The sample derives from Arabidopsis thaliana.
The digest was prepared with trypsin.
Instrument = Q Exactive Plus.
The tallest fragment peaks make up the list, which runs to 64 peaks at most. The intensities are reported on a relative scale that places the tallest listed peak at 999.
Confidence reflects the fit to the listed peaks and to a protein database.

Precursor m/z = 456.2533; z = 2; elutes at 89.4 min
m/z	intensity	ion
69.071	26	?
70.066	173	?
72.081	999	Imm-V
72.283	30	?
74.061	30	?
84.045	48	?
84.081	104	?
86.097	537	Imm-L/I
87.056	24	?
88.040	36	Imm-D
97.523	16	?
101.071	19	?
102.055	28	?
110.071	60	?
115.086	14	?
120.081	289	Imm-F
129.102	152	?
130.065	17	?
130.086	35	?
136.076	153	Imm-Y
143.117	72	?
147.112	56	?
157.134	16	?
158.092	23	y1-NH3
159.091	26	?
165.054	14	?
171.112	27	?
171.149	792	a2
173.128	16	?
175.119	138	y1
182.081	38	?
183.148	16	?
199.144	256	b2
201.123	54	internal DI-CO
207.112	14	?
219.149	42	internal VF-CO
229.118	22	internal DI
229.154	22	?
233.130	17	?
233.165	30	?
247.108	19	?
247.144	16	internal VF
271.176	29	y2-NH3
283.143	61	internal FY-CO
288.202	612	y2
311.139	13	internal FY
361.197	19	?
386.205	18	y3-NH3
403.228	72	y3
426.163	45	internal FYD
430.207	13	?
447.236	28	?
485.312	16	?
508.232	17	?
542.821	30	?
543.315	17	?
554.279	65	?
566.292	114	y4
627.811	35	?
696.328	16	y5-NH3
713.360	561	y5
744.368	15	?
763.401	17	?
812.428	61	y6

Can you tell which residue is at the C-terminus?
R (arginine).

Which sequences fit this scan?
* VVFYDIR | 99%

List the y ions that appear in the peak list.
y1, y2, y3, y4, y5 and y6.

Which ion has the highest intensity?
Ion Imm-V is the peak at m/z 72.081: the immonium ion of valine.

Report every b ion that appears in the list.
b2.

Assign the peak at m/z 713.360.
The signal at m/z 713.360 is annotated y5: the last 5 residues (FYDIR), charge 1+.